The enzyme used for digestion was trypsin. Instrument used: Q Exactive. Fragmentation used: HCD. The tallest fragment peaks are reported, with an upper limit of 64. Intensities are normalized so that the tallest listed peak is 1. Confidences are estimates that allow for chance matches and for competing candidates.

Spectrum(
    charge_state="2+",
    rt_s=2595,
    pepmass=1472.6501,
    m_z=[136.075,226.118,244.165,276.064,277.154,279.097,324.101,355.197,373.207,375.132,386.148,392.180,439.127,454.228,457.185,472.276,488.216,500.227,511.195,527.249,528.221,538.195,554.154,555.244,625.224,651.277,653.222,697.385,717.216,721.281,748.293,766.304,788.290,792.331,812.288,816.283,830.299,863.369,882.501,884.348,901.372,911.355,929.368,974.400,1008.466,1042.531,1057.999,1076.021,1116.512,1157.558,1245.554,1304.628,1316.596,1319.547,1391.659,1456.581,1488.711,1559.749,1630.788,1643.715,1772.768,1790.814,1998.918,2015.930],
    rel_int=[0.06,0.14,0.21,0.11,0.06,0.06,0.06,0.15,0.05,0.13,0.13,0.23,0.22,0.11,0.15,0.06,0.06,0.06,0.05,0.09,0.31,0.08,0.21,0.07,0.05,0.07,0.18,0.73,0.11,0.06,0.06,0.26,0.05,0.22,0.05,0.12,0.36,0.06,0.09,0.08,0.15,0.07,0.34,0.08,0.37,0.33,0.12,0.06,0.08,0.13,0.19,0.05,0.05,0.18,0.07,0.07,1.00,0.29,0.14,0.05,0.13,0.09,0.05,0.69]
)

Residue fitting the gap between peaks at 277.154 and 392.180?
The gap is 115.026, which matches aspartate (D), residue mass 115.027.

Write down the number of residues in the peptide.
The peptide is 25 residues long.

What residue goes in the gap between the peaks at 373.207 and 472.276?
The spacing comes out at 99.069. That corresponds to valine (V), residue mass 99.068.

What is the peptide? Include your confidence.
LYDYC[Carbamidomethyl]DVPQC[Carbamidomethyl]AAPSFDC[Carbamidomethyl]GKPQVEPK
How sure: 99%

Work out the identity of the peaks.
imm(Y) at 136.075, internal PQ at 226.118, y2 at 244.165, internal C[Carbamidomethyl]D at 276.064, b2 at 277.154, internal YD at 279.097, internal YC[Carbamidomethyl] at 324.101, y3-H2O at 355.197, y3 at 373.207, internal C[Carbamidomethyl]DV at 375.132, internal PQC[Carbamidomethyl] at 386.148, b3 at 392.180, internal DYC[Carbamidomethyl] at 439.127, internal PQVE at 454.228, internal PQC[Carbamidomethyl]A at 457.185, y4 at 472.276, a4 at 527.249, internal PQC[Carbamidomethyl]AA at 528.221, internal YC[Carbamidomethyl]DV at 538.195, internal DYC[Carbamidomethyl]D at 554.154, b4 at 555.244, y6 at 697.385, b6-H2O at 812.288, b6 at 830.299, y8 at 882.501, a7 at 901.372, b7-H2O at 911.355, b7 at 929.368, y18^2 at 1008.466, y9 at 1042.531, y19^2 at 1057.999, y10 at 1157.558, y11 at 1304.628, y12 at 1391.659, b12 at 1456.581, y13 at 1488.711, y14 at 1559.749, y15 at 1630.788, y16 at 1790.814, y18 at 2015.930

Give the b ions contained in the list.
b2, b3, b4, b6, b7 and b12.

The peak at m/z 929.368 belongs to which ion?
The peak at m/z 929.368 comes from b7, that is, the first 7 residues (LYDYCDV), charge 1+.